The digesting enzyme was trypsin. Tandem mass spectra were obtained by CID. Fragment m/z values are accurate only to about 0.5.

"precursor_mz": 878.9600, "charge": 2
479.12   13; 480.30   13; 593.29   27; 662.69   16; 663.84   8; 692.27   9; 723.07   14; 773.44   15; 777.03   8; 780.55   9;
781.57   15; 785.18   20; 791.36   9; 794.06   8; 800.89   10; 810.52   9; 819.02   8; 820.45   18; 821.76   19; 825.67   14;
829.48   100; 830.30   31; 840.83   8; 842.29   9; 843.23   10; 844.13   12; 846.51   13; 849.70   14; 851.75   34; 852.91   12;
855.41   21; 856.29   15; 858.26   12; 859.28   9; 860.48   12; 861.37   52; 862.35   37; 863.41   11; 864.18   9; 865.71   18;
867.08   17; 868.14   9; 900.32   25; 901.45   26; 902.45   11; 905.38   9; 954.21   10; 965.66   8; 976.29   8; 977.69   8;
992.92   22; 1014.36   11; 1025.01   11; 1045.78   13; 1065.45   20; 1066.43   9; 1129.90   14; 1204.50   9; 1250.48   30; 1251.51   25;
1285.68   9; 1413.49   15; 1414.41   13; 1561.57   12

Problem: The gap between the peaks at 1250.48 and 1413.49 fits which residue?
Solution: The difference is 163.01, which corresponds to tyrosine (Y), residue mass 163.06.

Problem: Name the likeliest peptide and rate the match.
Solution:
1. VPFYGQTLEELGLYK	confident

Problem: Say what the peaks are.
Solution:
  479.12 a4
  480.30 y4
  593.29 y5
  692.27 b6
  829.48 y14++
  851.75 y7
  852.91 y7 isotope
  1065.45 y9
  1066.43 y9 isotope
  1250.48 y11
  1251.51 y11 isotope
  1413.49 y12
  1414.41 y12 isotope

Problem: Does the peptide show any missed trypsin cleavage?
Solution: No missed sites.